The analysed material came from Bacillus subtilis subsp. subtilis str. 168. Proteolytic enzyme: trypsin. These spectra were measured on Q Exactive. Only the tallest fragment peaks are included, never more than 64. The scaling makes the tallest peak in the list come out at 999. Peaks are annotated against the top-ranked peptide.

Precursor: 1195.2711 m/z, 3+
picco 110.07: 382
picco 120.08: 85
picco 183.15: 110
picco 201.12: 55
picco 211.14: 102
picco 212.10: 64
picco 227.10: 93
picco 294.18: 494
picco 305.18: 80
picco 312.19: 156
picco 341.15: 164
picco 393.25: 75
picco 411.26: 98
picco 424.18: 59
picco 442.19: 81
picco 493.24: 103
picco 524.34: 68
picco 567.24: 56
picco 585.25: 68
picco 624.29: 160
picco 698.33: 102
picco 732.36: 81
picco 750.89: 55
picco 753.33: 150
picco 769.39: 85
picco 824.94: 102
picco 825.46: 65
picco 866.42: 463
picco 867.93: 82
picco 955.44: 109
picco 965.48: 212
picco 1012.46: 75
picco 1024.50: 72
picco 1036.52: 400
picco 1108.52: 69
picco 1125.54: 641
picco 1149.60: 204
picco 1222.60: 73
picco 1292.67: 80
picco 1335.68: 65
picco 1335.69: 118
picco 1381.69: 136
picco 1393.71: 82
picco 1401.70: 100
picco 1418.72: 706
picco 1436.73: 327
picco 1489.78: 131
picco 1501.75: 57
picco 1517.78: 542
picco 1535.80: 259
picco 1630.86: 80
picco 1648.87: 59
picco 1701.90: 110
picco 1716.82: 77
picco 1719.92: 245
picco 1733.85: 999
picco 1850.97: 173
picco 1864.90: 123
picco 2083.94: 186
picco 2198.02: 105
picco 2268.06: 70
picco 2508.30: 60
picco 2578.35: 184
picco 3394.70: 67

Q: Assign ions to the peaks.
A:
| m/z | ion |
|---|---|
| 110.07 | H immonium |
| 120.08 | F immonium |
| 183.15 | int. LP-CO |
| 201.12 | y2-NH3 |
| 211.14 | int. LP |
| 227.10 | int. PE |
| 294.18 | int. PLT-H2O |
| 305.18 | y3 |
| 312.19 | int. PLT |
| 341.15 | int. PEN |
| 411.26 | int. PLTV |
| 442.19 | int. PENT |
| 493.24 | y5 |
| 524.34 | int. PLTVL |
| 585.25 | int. PENTE[Methyl] |
| 624.29 | y6 |
| 698.33 | int. PENTE[Methyl]I |
| 753.33 | y7 |
| 824.94 | b16++ |
| 866.42 | y8 |
| 955.44 | b9 |
| 965.48 | y9 |
| 1012.46 | b10 |
| 1036.52 | y10 |
| 1108.52 | b11-NH3 |
| 1125.54 | b11 |
| 1149.60 | y11 |
| 1222.60 | b12 |
| 1292.67 | y12 |
| 1335.68 | b13 |
| 1393.71 | y13 |
| 1418.72 | b14-H2O |
| 1436.73 | b14 |
| 1517.78 | b15-H2O |
| 1535.80 | b15 |
| 1630.86 | b16-H2O |
| 1648.87 | b16 |
| 1701.90 | b17-H2O |
| 1716.82 | y16-NH3 |
| 1719.92 | b17 |
| 1733.85 | y16 |
| 1850.97 | b18 |
| 1864.90 | y17 |

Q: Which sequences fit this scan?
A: TGGNFNNHIGLPLTVLAMPENTE[Methyl]IAVLEMGMSAK
P(correct): 90%

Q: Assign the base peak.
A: For m/z 1733.85, the assignment is y16: the last 16 residues (PENTEIAVLEMGMSAK), charge 1+.

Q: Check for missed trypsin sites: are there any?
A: Missed sites: 0.

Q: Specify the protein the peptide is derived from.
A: UDP-N-acetylmuramoyl-tripeptide--D-alanyl-D-alanine ligase (murF, P96613), residues 137 to 170.